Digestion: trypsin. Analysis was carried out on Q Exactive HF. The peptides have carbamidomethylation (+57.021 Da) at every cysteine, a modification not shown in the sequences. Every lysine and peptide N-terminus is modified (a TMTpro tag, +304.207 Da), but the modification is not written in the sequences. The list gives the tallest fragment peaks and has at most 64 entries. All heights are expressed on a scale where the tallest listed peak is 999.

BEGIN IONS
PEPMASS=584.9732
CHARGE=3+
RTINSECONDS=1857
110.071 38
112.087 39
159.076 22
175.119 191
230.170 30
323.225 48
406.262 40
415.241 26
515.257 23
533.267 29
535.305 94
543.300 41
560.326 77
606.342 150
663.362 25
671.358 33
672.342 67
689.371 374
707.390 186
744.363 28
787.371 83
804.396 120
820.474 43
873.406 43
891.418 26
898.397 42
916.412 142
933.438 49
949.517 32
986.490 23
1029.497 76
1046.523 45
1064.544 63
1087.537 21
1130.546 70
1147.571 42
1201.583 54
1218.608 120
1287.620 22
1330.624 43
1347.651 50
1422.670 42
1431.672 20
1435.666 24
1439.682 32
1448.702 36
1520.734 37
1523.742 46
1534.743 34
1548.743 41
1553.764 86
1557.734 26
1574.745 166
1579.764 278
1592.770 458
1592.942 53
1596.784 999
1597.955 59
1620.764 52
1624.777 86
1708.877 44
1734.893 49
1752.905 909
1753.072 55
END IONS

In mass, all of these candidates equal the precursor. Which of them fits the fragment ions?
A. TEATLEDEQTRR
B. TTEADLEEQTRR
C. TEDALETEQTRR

TEATLEDEQTRR (A).

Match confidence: 99%
Fragment ions: 175.119 y1; 560.326 y4; 689.371 y5; 804.396 y6; 933.438 y7; 1046.523 y8; 1147.571 y9; 1218.608 y10; 1347.651 y11; 406.262 b1; 535.305 b2; 606.342 b3; 707.390 b4; 820.474 b5; 949.517 b6; 1064.544 b7; 415.241 y3-NH3; 543.300 y4-NH3; 671.358 y5-H2O; 672.342 y5-NH3; 787.371 y6-NH3; 916.412 y7-NH3; 1029.497 y8-NH3; 515.257 y8-NH3++; 1130.546 y9-NH3; 1201.583 y10-NH3; 1330.624 y11-NH3; 1752.905 parent; 112.087 immonium R-NH3